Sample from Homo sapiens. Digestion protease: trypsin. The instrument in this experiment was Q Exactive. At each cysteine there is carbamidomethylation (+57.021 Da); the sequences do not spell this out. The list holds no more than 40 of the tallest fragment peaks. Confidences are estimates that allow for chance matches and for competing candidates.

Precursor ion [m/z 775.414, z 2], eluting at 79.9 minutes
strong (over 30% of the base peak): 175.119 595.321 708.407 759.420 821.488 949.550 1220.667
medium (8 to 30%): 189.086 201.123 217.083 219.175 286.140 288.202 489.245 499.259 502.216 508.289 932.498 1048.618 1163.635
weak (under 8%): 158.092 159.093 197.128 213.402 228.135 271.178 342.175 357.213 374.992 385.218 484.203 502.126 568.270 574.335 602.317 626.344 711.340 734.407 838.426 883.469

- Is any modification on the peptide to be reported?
  No reportable modification.

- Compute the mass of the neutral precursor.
  Using (m/z − 1.00728) × 2, the mass is 1548.813 Da.

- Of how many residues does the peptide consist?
  The peptide is 14 residues long.

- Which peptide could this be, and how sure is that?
  TDIGDVQILSSFVR
Match confidence: near certain, 99%
Competing matches: -

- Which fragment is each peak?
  {"y(8)": 949.55, "y(11)": 1220.67, "y(6)": 708.41, "y(1)": 175.12, "y(7)": 821.49, "y(5)": 595.32, "b(2)": 217.08, "y(9)": 1048.62, "b(5)": 502.22, "int LS": 201.12, "y(10)": 1163.64, "int DIG": 286.14, "a(2)": 189.09, "y(4)": 508.29, "int VQ": 228.14, "b(5)-H2O": 484.20, "y(1)-NH3": 158.09}

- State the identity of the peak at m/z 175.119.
  m/z 175.119 is identified as y(1), representing the last residue (R), charge 1+.

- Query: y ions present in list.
  y1, y4, y5, y6, y7, y8, y9, y10 and y11.

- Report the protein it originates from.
  Peroxisomal sarcosine oxidase (PIPOX, Q9P0Z9), residues 290 to 303.

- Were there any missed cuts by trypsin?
  No.